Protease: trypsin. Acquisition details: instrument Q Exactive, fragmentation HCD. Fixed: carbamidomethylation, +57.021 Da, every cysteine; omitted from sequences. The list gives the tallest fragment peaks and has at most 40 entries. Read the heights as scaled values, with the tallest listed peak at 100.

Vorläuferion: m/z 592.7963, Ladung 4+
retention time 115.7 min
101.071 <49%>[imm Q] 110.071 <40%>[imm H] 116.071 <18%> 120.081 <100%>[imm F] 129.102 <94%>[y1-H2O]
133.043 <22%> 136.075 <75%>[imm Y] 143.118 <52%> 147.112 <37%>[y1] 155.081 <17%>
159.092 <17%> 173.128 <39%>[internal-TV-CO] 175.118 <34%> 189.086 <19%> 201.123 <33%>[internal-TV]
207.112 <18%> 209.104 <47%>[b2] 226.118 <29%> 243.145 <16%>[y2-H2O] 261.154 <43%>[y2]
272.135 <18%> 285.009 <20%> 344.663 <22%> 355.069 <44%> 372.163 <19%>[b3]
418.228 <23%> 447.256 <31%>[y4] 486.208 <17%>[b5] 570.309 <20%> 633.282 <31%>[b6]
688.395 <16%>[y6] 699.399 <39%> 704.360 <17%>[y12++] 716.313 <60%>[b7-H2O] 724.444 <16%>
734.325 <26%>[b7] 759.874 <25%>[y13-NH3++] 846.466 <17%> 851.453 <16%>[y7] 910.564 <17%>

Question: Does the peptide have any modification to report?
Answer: Negative.

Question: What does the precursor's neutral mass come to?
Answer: Applying (m/z − 1.00728) × 4 yields 2367.156 Da.

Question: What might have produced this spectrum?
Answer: AHYGGFTVQNEANKYQISVNK
Estimated confidence: near certain

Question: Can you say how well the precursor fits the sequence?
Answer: We calculate m/z 592.7975, so the error is -2.0 ppm.